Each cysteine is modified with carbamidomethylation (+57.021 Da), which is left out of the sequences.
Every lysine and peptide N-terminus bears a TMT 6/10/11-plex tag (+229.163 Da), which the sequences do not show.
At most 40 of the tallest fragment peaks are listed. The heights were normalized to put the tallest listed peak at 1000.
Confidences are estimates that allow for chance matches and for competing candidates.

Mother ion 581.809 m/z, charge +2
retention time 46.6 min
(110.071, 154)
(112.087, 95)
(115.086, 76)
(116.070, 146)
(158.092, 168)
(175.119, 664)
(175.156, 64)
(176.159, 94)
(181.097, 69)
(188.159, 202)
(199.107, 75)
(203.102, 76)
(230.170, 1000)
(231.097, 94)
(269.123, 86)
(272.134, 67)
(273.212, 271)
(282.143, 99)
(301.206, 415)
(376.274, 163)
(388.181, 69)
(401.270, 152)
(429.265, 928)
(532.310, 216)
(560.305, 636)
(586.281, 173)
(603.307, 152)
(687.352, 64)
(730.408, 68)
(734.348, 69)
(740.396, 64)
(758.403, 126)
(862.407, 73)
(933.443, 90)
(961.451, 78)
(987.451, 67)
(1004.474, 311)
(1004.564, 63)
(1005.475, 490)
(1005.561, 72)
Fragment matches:
- 112.09: immonium R-NH3
- 158.09: y1-NH3
- 175.12: y1
- 181.10: internal-PT-H2O
- 199.11: internal-PT
- 203.10: internal-TT
- 230.17: intact tag
- 231.10: internal-TE
- 273.21: a1
- 301.21: b1
- 388.18: y3-NH3
- 401.27: a2
- 429.27: b2
- 532.31: a3
- 560.31: b3
- 586.28: y5-NH3
- 603.31: y5
- 730.41: a5
- 734.35: y6
- 740.40: b5-H2O
- 758.40: b5
- 862.41: y7
Peptide candidates:
- AQMPTTER (near certain)
Mods: only the fixed ones | Share of listed intensity explained: 70% | Cleavages seen: 5 of 7 | Source protein: Caspase-1 (CASP1, P29466) | Protein positions: 384-391 | Stretches of unproven order: P4-T5, T6-E7

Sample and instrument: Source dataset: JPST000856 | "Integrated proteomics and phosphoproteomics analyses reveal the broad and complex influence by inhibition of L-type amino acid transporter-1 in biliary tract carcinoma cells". The sample was taken from Homo sapiens. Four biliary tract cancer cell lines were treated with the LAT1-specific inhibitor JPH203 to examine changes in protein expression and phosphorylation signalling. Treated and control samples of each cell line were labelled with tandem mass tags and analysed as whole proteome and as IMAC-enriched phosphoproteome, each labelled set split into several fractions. Experimental condition: strain: KKU-100; material: biliary tract cancer cells; extract: whole proteome. The protease here was trypsin. Instrument for these spectra: Q Exactive.